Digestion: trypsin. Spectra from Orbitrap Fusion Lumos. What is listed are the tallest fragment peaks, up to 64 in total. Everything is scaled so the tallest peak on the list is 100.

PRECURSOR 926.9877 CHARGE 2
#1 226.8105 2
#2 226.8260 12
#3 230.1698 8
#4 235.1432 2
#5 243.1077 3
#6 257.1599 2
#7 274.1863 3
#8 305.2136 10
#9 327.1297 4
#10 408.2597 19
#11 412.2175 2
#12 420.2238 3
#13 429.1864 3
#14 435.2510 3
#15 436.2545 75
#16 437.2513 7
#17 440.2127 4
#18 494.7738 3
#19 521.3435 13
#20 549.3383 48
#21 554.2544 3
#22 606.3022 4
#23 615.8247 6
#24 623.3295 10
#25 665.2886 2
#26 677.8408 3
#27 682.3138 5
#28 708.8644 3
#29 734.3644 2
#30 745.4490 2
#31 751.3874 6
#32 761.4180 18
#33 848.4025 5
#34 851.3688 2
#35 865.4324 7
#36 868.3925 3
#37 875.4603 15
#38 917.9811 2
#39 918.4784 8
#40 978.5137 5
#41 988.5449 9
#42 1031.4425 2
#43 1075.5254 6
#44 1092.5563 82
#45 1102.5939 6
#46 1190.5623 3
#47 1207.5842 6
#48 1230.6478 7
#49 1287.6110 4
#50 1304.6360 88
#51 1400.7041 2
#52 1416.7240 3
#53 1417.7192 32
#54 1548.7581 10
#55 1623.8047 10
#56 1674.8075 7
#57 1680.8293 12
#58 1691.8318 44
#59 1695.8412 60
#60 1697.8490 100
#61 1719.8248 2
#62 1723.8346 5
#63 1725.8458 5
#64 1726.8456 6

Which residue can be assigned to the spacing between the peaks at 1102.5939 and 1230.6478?
A gap of 128.0539 fits glutamine (Q), residue mass 128.0586.

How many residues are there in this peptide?
Its length is 12 residues.

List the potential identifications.
#1 [TMTpro]-MLPDNINQWYVR (99%)

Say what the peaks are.
ion	m/z
NQ internal	243.1077
y2-NH3	257.1599
y2	274.1863
tag ion	305.2136
PDN internal	327.1297
a1	408.2597
y3-NH3	420.2238
NQW internal	429.1864
b1	436.2545
y3	437.2513
LPDN internal	440.2127
a2	521.3435
b2	549.3383
PDNIN internal	554.2544
y4-NH3	606.3022
y4	623.3295
PDNINQ internal	682.3138
y5-NH3	734.3644
y5	751.3874
b4	761.4180
y6-NH3	848.4025
y6	865.4324
b5	875.4603
precursor-H2O++	917.9811
precursor-NH3++	918.4784
y7	978.5137
b6	988.5449
y8-NH3	1075.5254
y8	1092.5563
b7	1102.5939
y9-NH3	1190.5623
y9	1207.5842
b8	1230.6478
y10-NH3	1287.6110
y10	1304.6360
y11-NH3	1400.7041
b9	1416.7240
y11	1417.7192

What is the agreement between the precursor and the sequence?
The mass error is -1.0 ppm, as the calculated m/z is 926.9886.

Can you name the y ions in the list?
y2, y3, y4, y5, y6, y7, y8, y9, y10 and y11.

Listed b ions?
b1, b2, b4, b5, b6, b7, b8 and b9.

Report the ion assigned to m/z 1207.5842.
The m/z 1207.5842 peak is y9, meaning the last 9 residues (DNINQWYVR), charge 1+.